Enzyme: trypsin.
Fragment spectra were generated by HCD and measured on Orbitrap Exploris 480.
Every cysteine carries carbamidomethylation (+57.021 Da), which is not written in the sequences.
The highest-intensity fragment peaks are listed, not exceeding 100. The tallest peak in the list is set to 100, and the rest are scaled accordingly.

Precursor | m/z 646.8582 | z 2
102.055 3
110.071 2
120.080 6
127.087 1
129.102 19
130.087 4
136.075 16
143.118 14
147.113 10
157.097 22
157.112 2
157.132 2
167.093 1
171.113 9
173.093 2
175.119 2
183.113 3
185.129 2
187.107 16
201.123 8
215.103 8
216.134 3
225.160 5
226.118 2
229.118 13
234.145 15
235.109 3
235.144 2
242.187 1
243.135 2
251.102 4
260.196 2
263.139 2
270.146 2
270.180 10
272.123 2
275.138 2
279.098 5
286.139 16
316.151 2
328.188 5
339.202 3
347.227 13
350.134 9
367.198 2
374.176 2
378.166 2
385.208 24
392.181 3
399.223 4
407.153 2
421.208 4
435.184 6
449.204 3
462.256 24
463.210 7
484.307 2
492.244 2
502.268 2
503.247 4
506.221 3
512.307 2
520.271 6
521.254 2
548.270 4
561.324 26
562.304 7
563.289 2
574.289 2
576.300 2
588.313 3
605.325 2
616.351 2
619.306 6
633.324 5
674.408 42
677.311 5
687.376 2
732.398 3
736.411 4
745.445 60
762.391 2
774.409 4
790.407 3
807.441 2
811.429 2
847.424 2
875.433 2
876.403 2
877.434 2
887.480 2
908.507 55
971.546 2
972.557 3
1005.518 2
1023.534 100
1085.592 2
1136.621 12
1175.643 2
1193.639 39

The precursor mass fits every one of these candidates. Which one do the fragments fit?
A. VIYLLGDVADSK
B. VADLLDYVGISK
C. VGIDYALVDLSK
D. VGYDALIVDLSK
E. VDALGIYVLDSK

Pick C, VGIDYALVDLSK. b and y ions matched to peaks: 3 for A, 9 for B, 17 for C, 13 for D and 9 for E.

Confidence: confident, 99%
Labelled peaks:
1023.534,y9
745.445,y7
908.507,y8
674.408,y6
1193.639,y11
561.324,y5
385.208,b4
462.256,y4
157.097,b2
129.102,a2
286.139,int GID
187.107,int VD-CO
136.075,immonium Y
234.145,y2
143.118,int GI-CO
229.118,int ID
347.227,y3
1136.621,y10
270.180,b3
147.113,y1
350.134,int DYA
171.113,int GI
215.103,int VD
201.123,int LS
619.306,b6
279.098,int DY
328.188,int LVD
130.087,y1-NH3
251.102,int DY-CO
399.223,int ALVD
548.270,b5
449.204,int GIDY
216.134,y2-H2O
392.181,int IDY
732.398,b7
588.313,y11-H2O^2+
235.109,int YA
183.113,int LS-H2O
157.132,int AL-CO
185.129,int AL
367.198,b4-H2O
316.151,int DLS
1005.518,y9-H2O
242.187,a3